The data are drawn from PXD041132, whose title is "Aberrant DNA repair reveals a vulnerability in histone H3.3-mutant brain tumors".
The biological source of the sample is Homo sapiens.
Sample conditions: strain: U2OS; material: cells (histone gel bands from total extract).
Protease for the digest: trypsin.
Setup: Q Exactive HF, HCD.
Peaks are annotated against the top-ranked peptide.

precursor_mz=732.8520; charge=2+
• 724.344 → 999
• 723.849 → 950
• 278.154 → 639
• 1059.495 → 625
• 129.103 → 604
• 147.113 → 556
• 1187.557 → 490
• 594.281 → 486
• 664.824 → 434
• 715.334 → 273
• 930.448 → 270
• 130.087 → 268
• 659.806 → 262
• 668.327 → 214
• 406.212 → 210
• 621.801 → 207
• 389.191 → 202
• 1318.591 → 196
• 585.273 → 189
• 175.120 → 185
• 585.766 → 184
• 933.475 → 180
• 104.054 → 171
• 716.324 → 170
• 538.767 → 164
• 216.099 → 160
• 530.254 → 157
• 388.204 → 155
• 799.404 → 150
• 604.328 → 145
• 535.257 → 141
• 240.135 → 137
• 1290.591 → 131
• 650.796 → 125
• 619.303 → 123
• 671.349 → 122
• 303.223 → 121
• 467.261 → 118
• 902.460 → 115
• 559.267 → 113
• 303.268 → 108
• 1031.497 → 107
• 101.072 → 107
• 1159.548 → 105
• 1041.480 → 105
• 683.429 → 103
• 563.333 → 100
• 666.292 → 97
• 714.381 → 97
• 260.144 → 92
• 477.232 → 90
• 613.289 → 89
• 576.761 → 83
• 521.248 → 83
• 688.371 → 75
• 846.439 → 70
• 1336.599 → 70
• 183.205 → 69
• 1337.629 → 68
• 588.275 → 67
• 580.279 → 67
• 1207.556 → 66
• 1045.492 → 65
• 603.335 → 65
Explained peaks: 147.113 (y1+ +K); 278.154 (y2+ +M); 406.212 (y3+ +Q); 535.257 (y4+ +E); 666.292 (y5+ +M); 1207.556 (y9+); 668.327 (y10++ +K); 671.349 (b5+); 799.404 (b6+ +Q); 930.448 (b7+ +M); 1059.495 (b8+ +E); 530.254 (b8++); 1187.557 (b9+ +Q); 594.281 (b9++); 1318.591 (b10+ +M); 659.806 (b10++); 129.103 (y1-H2O+); 130.087 (y1-NH3+); 260.144 (y2-H2O+); 388.204 (y3-H2O+); 389.191 (y3-NH3+); 240.135 (b2-H2O+); 1041.480 (b8-H2O+); 521.248 (b8-H2O++); 585.273 (b9-H2O++); 585.766 (b9-NH3++); 650.796 (b10-H2O++); 902.460 (a7+); 1031.497 (a8+); 1159.548 (a9+); 1290.591 (a10+); 723.849 (parent-H2O++); 724.344 (parent-NH3++); 101.072 (immonium Q); 104.054 (immonium M)
Candidate sequences: {"EKQREQMEQMK": 0.99}
Monoisotopic mass: 1463.6861 Da
Error: +2.3 ppm
Bonds covered: 8 of 10
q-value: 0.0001
Taxon: Homo sapiens
Observed mass: 1463.689 Da
Residues whose order the peaks leave open: Q3-E5